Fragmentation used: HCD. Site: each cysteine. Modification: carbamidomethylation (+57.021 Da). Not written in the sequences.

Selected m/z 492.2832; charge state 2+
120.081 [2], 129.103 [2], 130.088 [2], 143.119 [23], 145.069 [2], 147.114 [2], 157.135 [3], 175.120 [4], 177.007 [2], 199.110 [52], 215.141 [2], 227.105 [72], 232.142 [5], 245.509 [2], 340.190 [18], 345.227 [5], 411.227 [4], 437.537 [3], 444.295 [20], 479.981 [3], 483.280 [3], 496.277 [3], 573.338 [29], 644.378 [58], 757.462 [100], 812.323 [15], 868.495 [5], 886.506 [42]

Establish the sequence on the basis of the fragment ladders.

The precursor appears at m/z 492.2832 with charge 2+; its neutral mass is 982.552 Da.

The y ladder begins at 19.018 (water plus a proton) and is read from the C-terminus:
y1 175.120: +156.102 = R
y2 232.142: +57.022 = G
y3 345.227: +113.085 = L/I
y4 444.295: +99.068 = V
y5 573.338: +129.043 = E
y6 644.378: +71.040 = A
y7 757.462: +113.084 = L/I
y8 886.506: +129.044 = E
Beyond the last y ion, up to the whole peptide (MH+): 97.05 = P

b ladder from the N-terminus, baseline proton = 1.007:
b2 227.105: +226.098 = possibly E + P (order not shown)
b3 340.190: +113.085 = L/I
b4 411.227: +71.037 = A

The matched peptide is PELAEVLGR, calculated mass 982.545 Da. These steps cannot tell L from I.

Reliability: 99%
Labelled peaks:
mz,ion
175.120,y1 +R
232.142,y2 +G
345.227,y3 +L
444.295,y4 +V
573.338,y5 +E
644.378,y6 +A
757.462,y7 +L
886.506,y8 +E
227.105,b2 +PE
340.190,b3 +L
411.227,b4 +A
868.495,y8-H2O
199.110,a2
483.280,p-H2O++